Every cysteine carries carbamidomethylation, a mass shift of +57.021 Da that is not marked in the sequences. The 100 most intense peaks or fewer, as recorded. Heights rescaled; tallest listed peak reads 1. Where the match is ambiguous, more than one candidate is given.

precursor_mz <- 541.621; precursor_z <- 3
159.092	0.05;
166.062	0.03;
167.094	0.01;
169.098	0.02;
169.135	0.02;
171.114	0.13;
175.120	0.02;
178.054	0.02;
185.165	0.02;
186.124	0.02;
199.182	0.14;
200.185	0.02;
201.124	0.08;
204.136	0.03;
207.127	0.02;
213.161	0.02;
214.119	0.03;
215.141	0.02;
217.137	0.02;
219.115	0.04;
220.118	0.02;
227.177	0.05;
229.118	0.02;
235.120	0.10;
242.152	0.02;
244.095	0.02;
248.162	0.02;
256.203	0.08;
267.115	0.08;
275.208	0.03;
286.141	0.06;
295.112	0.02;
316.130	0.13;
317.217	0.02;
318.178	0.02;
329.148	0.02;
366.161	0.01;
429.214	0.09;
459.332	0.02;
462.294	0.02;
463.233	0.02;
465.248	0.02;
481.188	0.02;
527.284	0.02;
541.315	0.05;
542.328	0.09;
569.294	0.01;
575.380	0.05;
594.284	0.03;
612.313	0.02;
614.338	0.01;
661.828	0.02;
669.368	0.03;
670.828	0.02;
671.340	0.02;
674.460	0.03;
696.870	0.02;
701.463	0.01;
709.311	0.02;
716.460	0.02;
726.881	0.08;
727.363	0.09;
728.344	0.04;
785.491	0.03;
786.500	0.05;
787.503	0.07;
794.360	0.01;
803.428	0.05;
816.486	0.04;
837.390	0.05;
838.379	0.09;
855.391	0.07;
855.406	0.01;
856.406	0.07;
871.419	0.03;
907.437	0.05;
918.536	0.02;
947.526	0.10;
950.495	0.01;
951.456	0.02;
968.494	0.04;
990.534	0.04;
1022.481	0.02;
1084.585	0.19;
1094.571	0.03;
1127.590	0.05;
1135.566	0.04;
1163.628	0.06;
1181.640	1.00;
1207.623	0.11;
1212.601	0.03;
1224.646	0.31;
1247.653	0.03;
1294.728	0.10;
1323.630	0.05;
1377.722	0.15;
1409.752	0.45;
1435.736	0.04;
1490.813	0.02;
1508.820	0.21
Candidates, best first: unknown

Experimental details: The biological material was derived from Homo sapiens. Digest: trypsin. Data acquired on Orbitrap Exploris 480. Multiply charged fragments may be listed at their singly charged m/z, since the data were charge-deconvoluted.